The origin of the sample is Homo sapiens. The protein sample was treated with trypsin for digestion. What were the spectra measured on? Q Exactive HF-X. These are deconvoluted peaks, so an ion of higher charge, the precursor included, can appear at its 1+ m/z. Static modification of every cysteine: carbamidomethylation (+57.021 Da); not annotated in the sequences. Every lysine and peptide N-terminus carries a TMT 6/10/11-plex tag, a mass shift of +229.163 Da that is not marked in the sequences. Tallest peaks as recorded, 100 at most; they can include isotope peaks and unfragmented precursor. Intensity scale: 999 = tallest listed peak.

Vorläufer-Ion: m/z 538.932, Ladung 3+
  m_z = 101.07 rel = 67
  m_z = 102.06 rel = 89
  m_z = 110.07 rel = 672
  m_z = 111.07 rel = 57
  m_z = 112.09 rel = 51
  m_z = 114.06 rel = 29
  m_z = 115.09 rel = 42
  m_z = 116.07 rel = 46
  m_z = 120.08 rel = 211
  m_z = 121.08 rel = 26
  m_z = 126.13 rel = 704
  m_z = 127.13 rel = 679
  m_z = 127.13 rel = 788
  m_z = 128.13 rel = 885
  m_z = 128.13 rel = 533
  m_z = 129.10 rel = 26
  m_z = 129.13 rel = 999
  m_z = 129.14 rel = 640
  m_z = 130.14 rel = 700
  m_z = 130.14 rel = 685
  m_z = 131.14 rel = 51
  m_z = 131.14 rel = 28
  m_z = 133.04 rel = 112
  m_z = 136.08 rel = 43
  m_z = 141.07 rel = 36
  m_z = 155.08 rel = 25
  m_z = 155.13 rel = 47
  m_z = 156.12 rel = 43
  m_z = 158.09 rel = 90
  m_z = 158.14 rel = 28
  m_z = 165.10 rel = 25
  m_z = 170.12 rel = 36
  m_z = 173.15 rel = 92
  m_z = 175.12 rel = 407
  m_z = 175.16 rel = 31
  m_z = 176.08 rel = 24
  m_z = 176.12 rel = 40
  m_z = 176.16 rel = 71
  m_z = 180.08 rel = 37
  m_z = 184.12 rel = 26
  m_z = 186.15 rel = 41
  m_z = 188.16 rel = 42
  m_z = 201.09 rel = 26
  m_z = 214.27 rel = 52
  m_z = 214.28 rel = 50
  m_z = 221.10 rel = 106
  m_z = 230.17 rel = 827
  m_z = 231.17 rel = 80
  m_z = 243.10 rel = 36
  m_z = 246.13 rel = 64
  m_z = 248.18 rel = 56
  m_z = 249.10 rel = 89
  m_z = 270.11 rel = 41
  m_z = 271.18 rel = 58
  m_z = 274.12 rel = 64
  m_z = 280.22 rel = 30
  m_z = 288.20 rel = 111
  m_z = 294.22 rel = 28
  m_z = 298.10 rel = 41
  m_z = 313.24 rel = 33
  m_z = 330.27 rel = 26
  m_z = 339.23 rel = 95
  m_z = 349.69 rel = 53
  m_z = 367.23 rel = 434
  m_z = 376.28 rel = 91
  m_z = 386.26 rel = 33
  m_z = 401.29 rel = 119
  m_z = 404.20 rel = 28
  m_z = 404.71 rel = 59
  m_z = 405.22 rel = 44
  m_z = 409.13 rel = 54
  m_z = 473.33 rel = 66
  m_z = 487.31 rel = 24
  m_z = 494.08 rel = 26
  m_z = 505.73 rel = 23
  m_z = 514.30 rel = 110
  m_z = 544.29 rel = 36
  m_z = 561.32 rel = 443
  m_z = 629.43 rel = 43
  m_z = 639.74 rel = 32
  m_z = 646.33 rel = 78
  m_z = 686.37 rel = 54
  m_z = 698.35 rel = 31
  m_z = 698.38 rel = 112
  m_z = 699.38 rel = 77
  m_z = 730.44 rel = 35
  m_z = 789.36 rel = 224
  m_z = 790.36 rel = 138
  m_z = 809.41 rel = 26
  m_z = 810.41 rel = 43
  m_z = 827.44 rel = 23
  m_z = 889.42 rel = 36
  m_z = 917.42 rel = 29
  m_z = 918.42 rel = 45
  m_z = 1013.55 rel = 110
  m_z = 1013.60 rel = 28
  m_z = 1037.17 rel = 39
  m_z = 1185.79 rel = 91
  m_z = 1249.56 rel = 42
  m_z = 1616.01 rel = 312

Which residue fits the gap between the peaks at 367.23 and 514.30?
The residue mass of phenylalanine (F) is 147.07, which matches the gap of 147.07.

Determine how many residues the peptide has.
It contains 10 residues.

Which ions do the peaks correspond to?
ion	m/z
y1 +R	175.12
y2 +L	288.20
y3 +L	401.29
y4 +C	561.32
y5 +H	698.38
y5^2	349.69
b1 +H	367.23
b1^2	184.12
b2 +F	514.30
b4 +CD	789.36
b5 +Q	917.42
y1-NH3	158.09
y2-NH3	271.18
y4-NH3	544.29
y6-NH3	809.41
a1	339.23
a3	646.33
a5	889.42
CL-CO internal	246.13
CL internal	274.12
HC internal	298.10
imm. Q	101.07
imm. H	110.07
imm. R-NH3	112.09
imm. F	120.08
imm. C(cam)	133.04
whole tag	230.17
reporter	126.13
reporter	127.13
reporter	127.13
reporter	128.13
reporter	128.13
reporter	129.13
reporter	129.14
reporter	130.14
reporter	130.14
reporter	131.14
reporter	131.14
imm. H+i	111.07
imm. F+i	121.08
y1+i	176.12
whole tag+i	231.17
y5+i	699.38
b4+i	790.36

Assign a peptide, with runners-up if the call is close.
HFCDQHCLLR
Confidence: secure